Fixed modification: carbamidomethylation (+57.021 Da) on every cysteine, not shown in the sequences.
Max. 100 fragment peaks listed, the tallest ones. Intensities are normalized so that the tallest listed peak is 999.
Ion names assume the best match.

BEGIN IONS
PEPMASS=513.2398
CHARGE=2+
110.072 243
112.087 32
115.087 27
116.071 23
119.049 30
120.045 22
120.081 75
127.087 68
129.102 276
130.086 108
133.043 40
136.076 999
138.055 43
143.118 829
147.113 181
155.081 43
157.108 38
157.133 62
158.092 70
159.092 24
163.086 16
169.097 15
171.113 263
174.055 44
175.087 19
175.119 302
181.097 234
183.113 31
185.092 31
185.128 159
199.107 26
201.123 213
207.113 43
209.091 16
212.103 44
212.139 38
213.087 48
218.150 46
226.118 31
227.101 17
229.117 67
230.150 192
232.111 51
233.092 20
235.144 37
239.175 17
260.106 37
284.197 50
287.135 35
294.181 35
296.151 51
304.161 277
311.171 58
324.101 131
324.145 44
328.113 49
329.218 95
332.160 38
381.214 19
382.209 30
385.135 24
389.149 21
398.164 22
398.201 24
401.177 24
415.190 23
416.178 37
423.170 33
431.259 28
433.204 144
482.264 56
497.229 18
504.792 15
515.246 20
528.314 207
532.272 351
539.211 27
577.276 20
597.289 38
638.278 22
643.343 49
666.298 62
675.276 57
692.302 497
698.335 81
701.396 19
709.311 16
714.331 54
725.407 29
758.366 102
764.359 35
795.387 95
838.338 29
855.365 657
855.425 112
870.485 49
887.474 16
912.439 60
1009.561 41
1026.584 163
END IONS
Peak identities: 112.087 imm R-17, 133.043 imm C(cam), 136.076 imm Y, 143.118 a(2), 157.108 y(1)-18, 158.092 y(1)-17, 171.113 b(2), 175.119 y(1), 201.123 int. VE-28, 229.117 int. VE, 232.111 int. CV-28, 260.106 int. CV, 287.135 y(2)-17, 304.161 y(2), 324.101 int. YC, 389.149 int. CVE, 415.190 y(3)-18, 416.178 y(3)-17, 423.170 int. VYC, 433.204 y(3), 515.246 y(4)-17, 532.272 y(4), 675.276 y(5)-17, 692.302 y(5), 838.338 y(6)-17, 855.365 y(6)
Sequence: AVYCVEER
Probability correct: 99%
PTMs: only the fixed ones
Formula: C43H68N12O15S
Monoisotopic mass: 1024.4648 Da
Mass error: +0.3 ppm
Matched intensity: 55%
Order taken from the database: A1-V2

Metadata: Species listed for the study: Spodoptera frugiperda and Trichoplusia ni. Conditions of this sample: strain: Sf21; material: cells; extract: tryptic peptides, high pH reversed-phase prefractionated; method: MaxQuant Andromeda peak list, HCD FTMS. Digest: trypsin. These are deconvoluted peaks, so an ion of higher charge, the precursor included, can appear at its 1+ m/z.